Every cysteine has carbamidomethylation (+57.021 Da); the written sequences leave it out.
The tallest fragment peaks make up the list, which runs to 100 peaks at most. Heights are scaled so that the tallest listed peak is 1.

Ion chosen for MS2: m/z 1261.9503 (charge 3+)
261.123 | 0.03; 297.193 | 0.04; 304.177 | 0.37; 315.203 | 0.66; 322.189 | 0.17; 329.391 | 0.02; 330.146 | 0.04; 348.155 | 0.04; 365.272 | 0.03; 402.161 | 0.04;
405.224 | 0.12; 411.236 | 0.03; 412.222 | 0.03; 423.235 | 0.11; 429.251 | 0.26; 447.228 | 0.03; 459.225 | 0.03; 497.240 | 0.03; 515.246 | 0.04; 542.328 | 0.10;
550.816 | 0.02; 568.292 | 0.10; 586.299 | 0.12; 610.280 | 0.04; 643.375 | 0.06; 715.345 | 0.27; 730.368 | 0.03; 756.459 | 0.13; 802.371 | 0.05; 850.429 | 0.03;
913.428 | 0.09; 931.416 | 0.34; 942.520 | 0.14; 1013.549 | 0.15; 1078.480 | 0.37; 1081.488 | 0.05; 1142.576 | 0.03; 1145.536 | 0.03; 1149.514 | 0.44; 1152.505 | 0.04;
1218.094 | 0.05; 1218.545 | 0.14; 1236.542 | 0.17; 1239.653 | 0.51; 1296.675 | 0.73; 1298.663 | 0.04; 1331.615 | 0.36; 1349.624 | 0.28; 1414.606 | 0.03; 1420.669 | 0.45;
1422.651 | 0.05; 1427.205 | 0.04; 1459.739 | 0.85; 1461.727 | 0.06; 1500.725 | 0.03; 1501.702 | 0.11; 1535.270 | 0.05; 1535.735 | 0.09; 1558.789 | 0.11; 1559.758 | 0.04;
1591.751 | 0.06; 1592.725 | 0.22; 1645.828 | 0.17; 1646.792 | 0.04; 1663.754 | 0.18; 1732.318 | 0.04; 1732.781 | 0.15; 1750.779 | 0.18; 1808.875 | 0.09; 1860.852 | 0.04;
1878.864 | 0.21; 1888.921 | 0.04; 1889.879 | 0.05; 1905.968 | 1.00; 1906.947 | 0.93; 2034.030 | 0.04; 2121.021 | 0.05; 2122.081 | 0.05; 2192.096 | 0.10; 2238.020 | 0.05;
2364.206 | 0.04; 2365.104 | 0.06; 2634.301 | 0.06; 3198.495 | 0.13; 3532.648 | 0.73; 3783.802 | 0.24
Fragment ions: 315.203 = y3 +PAK, 429.251 = y4 +N, 542.328 = y5 +L, 643.375 = y6 +T, 756.459 = y7 +L, 942.520 = y9 +GE, 1013.549 = y10 +A, 1239.653 = y12 +PE, 1296.675 = y13 +G, 1459.739 = y14 +Y, 730.368 = y14(2+), 1558.789 = y15 +V, 1645.828 = y16 +S, 1808.875 = y17 +Y, 1905.968 = y18 +P, 2034.030 = y19 +K, 2192.096 = y21 +AS, 2364.206 = y23 +GD, 1218.094 = y24(2+) +A, 1427.205 = y28(2+), 1535.270 = y30(2+) +SE, 3198.495 = y31 +E, 322.189 = b3 +HIA, 423.235 = b4 +T, 586.299 = b5 +Y, 715.345 = b6 +E, 802.371 = b7 +S, 931.416 = b8 +E, 1078.480 = b9 +F, 1149.514 = b10 +A, 1236.542 = b11 +S, 1349.624 = b12 +L, 1420.669 = b13 +A, 1592.725 = b15 +GD, 1663.754 = b16 +A, 1750.779 = b17 +S, 1878.864 = b18 +K, 297.193 = y3-18, 411.236 = y4-18, 412.222 = y4-17, 1888.921 = y18-17, 304.177 = b3-18, 405.224 = b4-18, 568.292 = b5-18, 1218.545 = b11-18, 1331.615 = b12-18, 1732.781 = b17-18, 1860.852 = b18-18, 2121.021 = b20-18, 3783.802 = precursor, 261.123 = int. PY, 330.146 = int. EFA-18, 348.155 = int. EFA
Potential peptides:
1. HIATYESEFASLAGDASKPYSVYGPEAGELTLNPAK (0.99)
Modifications: none
Chemical formula: C170H255N41O57
Mass error: -0.7 ppm
Backbone bonds with an ion: 28 of 35
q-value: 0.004
Protein: Elongation factor 1-beta (BJF96_g4821, A0A2J8CWZ0)
Residues: 59-94

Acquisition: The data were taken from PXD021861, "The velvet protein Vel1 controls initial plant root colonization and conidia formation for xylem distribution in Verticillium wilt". Source species: Verticillium dahliae JR2. Mycelium grown 72 h in potato dextrose medium; lysate GFP-Trap pull-down, glycine elution, chloroform-methanol precipitation, RapiGest, trypsin digestion, StageTip cleanup; nanoLC on PepMap C18 50 cm column, Q Exactive HF, HCD, label-free quantification. Recorded for this sample: strain: JR2; material: mycelium; medium: potato dextrose medium; time: 72 h growth; extract: GFP-Trap affinity pull-down. Peptides were produced with trypsin as the protease. Measured on Q Exactive HF. The software merged each recognised isotope cluster into one peak at charge 1.